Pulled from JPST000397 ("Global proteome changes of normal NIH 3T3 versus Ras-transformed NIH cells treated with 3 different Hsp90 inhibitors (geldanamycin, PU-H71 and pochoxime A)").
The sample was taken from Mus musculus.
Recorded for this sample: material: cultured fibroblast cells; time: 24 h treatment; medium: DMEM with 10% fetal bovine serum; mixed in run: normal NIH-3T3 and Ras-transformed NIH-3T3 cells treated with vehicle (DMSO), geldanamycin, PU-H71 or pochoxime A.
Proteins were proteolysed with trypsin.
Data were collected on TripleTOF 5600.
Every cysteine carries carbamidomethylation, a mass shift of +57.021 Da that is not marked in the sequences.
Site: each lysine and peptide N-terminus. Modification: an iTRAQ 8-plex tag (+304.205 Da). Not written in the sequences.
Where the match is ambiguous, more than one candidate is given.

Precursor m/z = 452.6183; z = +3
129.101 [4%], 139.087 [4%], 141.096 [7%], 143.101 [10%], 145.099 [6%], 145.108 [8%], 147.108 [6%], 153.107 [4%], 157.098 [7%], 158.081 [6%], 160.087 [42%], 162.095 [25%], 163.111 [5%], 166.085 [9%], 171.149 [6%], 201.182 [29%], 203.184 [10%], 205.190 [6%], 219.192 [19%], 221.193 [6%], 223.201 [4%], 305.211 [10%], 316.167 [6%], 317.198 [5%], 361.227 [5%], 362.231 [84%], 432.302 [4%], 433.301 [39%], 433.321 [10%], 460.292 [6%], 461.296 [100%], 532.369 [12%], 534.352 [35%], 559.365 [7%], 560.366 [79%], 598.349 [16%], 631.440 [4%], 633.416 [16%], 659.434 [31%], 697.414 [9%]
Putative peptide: GVVVVM[+15.9949]K
Confidence in the match: 0.99
PTMs: oxidation on M6 | Calculated monoisotopic mass: 1354.8468 Da | Mass error: -10.1 ppm | Intensity explained: 62% | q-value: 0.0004 | Protein match: Large ribosomal subunit protein eL28 (Rpl28, P41105) | Residues: 59-65 | Precursor neutral mass: 1354.833 Da
Annotated peaks: 305.211 (cleaved tag), 362.231 (b(1)), 433.301 (a(2)), 461.296 (b(2)), 532.369 (a(3)), 534.352 (y(2)-CH4SO), 560.366 (b(3)), 598.349 (y(2)), 631.440 (a(4)), 633.416 (y(3)-CH4SO), 659.434 (b(4)), 697.414 (y(3))